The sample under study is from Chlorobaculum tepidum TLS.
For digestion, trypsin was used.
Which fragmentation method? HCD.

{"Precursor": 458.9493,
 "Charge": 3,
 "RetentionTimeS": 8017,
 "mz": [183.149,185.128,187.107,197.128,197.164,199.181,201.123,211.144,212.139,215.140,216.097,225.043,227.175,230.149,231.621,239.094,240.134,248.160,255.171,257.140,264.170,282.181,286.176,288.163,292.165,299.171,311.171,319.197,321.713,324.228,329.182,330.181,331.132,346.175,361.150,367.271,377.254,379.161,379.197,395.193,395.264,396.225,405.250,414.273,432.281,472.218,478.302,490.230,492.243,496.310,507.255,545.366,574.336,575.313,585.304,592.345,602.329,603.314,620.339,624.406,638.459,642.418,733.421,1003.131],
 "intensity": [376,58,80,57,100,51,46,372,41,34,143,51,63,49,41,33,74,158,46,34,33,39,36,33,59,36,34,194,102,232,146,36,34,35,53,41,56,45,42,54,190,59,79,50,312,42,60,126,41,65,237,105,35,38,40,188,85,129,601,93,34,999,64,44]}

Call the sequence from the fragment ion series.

Converting the precursor at m/z 458.9493 (3+) to neutral mass gives 1373.826 Da.

y ladder from the C-terminus, baseline water + proton = 19.018:
y2 248.160: +229.142 = a gap that may be K + T (this step gives no order)
y3 319.197: +71.037 = A
y4 432.281: +113.084 = L/I
y5 545.366: +113.085 = L/I
y6 642.418: +97.052 = P
How far from the last y ion to MH+? 732.42 = a gap, left open

The b series goes from the N-terminus, and its starting value is a proton (1.007):
b2 292.165: +291.158 = a gap that may be K + Y (this step gives no order)
b3 379.197: +87.032 = S
b4 507.255: +128.058 = Q
b5 620.339: +113.084 = L/I
b6 733.421: +113.082 = L/I

That gives [291.158 Da]SQLLPLLA[229.142 Da]; these steps do not settle the rest. Each L may be isoleucine.

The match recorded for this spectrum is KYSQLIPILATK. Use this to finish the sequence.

Gap 291.158 -> KY (291.158)
Gap 229.142 -> TK (229.143)
The whole peptide comes to 1373.828 Da, against 1373.826 measured.

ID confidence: 0.99
Annotated peaks: 183.149 = int(IP-CO), 185.128 = int(LA), 199.181 = int(LI-CO), 211.144 = int(IP), 216.097 = int(SQ), 227.175 = int(LI), 230.149 = y2-H2O, 248.160 = y2, 264.170 = a2, 286.176 = int(LAT), 292.165 = b2, 311.171 = int(SQL-H2O), 319.197 = y3, 321.713 = y6²⁺, 324.228 = int(LIP), 329.182 = int(SQL), 361.150 = int(YSQ-H2O), 379.161 = int(YSQ), 379.197 = b3, 395.264 = int(PILA), 414.273 = y4-H2O, 432.281 = y4, 490.230 = b4-NH3, 492.243 = int(YSQL), 496.310 = int(PILAT), 507.255 = b4, 545.366 = y5, 592.345 = a5, 602.329 = b5-H2O, 603.314 = b5-NH3, 620.339 = b5, 624.406 = y6-H2O, 642.418 = y6, 733.421 = b6